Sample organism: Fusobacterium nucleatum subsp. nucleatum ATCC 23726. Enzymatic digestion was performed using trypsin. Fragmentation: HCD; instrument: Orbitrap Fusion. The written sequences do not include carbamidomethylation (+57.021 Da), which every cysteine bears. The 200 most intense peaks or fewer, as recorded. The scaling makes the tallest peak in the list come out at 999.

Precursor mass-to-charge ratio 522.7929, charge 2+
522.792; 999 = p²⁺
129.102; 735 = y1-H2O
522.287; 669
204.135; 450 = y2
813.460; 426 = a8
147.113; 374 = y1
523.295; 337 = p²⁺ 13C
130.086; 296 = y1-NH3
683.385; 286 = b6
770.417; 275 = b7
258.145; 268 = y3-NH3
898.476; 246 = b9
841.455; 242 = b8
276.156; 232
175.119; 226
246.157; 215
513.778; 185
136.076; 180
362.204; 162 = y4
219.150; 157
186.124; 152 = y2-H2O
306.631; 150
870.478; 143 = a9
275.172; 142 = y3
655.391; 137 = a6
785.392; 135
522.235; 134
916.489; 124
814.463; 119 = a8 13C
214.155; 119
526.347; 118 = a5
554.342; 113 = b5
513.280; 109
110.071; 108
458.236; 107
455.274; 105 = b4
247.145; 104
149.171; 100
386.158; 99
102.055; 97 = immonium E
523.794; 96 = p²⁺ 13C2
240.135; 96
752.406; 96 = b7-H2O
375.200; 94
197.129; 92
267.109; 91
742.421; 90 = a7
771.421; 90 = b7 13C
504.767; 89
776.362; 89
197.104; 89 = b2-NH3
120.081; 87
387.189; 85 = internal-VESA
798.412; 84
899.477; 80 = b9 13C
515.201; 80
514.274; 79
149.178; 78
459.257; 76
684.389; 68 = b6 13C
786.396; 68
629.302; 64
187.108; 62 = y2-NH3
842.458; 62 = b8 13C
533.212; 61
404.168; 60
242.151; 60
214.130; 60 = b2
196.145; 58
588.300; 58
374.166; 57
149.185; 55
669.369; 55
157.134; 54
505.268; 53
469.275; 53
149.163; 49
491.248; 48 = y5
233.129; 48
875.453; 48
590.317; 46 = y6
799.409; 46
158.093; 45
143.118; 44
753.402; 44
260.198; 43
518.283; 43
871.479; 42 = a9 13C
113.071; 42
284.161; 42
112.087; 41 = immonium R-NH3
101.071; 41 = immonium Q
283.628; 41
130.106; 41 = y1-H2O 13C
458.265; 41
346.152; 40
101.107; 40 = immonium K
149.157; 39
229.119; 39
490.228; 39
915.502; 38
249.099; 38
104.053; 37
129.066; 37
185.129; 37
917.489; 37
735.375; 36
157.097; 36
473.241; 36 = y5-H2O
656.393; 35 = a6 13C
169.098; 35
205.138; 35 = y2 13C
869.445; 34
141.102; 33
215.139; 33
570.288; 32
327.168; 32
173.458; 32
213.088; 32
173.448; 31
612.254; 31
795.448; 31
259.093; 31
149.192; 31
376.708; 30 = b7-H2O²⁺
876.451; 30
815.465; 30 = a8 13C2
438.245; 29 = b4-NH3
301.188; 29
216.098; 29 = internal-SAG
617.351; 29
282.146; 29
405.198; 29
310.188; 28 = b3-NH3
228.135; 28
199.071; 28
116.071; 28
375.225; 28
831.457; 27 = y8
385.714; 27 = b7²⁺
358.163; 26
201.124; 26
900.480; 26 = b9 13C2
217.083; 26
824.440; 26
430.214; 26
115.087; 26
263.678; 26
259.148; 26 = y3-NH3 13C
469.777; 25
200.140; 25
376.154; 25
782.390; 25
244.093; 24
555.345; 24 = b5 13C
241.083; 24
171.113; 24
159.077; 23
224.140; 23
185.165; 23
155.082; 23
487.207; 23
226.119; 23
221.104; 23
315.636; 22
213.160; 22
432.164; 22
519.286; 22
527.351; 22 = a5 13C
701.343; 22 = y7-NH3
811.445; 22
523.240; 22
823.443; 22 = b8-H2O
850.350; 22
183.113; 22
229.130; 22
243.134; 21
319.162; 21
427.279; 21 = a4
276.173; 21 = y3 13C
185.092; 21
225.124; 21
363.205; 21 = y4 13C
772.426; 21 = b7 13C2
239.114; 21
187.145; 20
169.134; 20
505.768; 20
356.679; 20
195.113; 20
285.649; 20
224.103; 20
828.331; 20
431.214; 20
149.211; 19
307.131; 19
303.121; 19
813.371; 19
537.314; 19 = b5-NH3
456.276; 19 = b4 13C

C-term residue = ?
Lysine, K.

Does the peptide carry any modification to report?
No, none.

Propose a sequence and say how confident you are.
GRLQVESAGK
Probability correct: 99%
Probably co-isolated: QIGVRDEAR/2 at m/z 522.28, with 175.119 -> y1, 242.151 -> b2, 246.157 -> y2, 375.200 -> y3, 490.228 -> y4, 669.369 -> b6, 798.412 -> b7, 869.445 -> b8, 915.502 -> y8